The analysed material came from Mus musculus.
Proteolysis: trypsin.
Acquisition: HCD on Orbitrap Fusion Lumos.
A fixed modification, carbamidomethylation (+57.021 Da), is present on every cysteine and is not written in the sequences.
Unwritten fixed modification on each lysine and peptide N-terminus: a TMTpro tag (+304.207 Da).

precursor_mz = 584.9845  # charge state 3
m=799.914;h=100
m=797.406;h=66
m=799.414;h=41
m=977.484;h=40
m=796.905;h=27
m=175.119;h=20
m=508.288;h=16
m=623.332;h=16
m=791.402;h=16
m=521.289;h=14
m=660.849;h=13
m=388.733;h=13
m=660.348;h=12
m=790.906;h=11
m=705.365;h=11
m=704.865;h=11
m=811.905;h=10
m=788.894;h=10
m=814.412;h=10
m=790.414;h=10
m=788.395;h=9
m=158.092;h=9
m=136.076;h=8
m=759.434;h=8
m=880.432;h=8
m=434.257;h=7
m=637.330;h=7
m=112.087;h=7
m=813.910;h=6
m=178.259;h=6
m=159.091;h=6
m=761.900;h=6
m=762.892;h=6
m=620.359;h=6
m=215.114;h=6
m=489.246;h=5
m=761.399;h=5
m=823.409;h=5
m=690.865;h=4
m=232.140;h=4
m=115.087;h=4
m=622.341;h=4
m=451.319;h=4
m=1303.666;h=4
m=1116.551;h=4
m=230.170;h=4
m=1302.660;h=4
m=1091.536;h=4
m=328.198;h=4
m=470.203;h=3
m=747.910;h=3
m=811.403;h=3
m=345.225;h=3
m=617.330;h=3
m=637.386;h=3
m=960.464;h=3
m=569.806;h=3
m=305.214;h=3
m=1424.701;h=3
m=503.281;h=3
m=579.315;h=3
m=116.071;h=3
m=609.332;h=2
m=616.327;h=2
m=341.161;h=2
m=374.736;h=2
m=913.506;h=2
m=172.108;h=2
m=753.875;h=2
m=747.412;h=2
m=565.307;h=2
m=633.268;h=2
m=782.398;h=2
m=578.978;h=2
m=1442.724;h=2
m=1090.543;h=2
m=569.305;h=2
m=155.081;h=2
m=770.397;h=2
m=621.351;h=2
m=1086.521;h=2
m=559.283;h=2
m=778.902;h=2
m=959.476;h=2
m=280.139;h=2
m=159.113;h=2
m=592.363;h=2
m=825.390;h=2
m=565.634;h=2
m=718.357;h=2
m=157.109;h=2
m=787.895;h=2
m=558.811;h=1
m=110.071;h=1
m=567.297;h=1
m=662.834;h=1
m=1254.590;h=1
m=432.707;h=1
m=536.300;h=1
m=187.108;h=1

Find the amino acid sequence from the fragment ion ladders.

Precursor m/z 584.9845, charge 3+, neutral mass 1751.932 Da.

y series, C-terminal end first, starting from the mass of water plus a proton (19.018):
y1 175.119: +156.101 = R
y2 232.140: +57.021 = G
y3 345.225: +113.085 = L/I
y4 508.288: +163.063 = Y
y5 637.330: +129.042 = E
y6 823.409: +186.079 = W
y7 880.432: +57.023 = G
y8 977.484: +97.052 = P
Last y ion to whole peptide (MH+): 775.45 = residues left unassigned

b ions in order from the N-terminus, measured from a proton (1.007):
b1 434.257: +433.250 = E with the terminal +304.21
b2 521.289: +87.032 = S
b3 620.359: +99.070 = V

b 620.359 plus y 977.484 differs from the neutral mass plus two protons by 156.10 = R

The assignment is ESVRPGWEYLGR, and calculation gives its mass as 1751.928 Da. The ladders do not distinguish L from I.

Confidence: 99%
Peak identities: 977.484 [y8] | 175.119 [y1] | 508.288 [y4] | 623.332 [b8++] | 521.289 [b2] | 660.849 [y11++ 13C] | 388.733 [b4++] | 660.348 [y11++] | 705.365 [b9++ 13C] | 704.865 [b9++] | 158.092 [y1-NH3] | 136.076 [imm(Y)] | 759.434 [b4-NH3] | 880.432 [y7] | 434.257 [b1] | 637.330 [y5] | 112.087 [imm(R-NH3)] | 159.091 [imm(W)] | 761.900 [b10++ 13C] | 620.359 [b3] | 215.114 [y2-NH3] | 489.246 [y8++] | 761.399 [b10++] | 823.409 [y6] | 232.140 [y2] | 1303.666 [y11-NH3 13C] | 1116.551 [y9-NH3] | 1302.660 [y11-NH3] | 328.198 [y3-NH3] | 470.203 [internal PGWE] | 345.225 [y3] | 960.464 [y8-NH3] | 305.214 [whole tag] | 503.281 [b2-H2O] | 579.315 [prec-H2O+++ 13C] | 341.161 [internal PGW] | 913.506 [b6-NH3] | 633.268 [internal PGWEY] | 578.978 [prec-H2O+++] | 959.476 [y8-H2O] | 592.363 [a3] | 157.109 [y1-H2O] | 558.811 [b7++] | 567.297 [y9++]